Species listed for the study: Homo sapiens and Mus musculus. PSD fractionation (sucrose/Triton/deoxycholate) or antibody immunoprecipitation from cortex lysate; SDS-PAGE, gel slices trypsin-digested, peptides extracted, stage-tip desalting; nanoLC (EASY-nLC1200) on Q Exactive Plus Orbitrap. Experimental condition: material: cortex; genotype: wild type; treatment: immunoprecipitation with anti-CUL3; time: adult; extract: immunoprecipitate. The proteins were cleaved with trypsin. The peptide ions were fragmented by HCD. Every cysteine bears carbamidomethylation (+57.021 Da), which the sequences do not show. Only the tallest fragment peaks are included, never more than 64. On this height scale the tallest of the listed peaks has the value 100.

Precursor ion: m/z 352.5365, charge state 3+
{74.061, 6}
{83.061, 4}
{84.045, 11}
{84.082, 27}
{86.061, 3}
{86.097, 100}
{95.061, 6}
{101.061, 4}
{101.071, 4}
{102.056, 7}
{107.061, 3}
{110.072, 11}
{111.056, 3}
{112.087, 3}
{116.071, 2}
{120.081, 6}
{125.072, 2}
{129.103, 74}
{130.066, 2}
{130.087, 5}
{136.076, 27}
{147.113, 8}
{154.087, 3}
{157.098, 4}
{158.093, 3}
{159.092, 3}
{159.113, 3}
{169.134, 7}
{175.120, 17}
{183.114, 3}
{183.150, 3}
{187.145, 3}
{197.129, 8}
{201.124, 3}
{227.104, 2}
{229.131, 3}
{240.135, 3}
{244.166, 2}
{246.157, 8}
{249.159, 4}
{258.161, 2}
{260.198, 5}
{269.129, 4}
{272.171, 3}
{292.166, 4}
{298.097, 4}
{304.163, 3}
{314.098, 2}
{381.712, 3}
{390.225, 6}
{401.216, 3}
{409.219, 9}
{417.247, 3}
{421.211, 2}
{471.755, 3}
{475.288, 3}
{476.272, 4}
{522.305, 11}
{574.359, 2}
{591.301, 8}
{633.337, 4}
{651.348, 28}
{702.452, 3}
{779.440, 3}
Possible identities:
- LYKELYAR [0.99]
Theoretical neutral mass: 1054.5811 Da
Precursor mass error: +6.2 ppm
Bonds covered: 7 of 7
Measured neutral mass: 1054.588 Da
Residues whose order the peaks leave open: none
Annotated peaks: 84.045 -> Imm-E-H2O; 84.082 -> Imm-K-NH3; 86.097 -> Imm-L/I; 102.056 -> Imm-E; 112.087 -> Imm-R-NH3; 136.076 -> Imm-Y; 158.093 -> y1-NH3; 175.120 -> y1; 229.131 -> y2-NH3; 246.157 -> y2; 249.159 -> a2; 292.166 -> int. YK; 381.712 -> y6-NH3²⁺; 390.225 -> y6²⁺; 409.219 -> y3; 421.211 -> int. YKE; 471.755 -> y7²⁺; 522.305 -> y4; 633.337 -> y5-H2O; 651.348 -> y5; 779.440 -> y6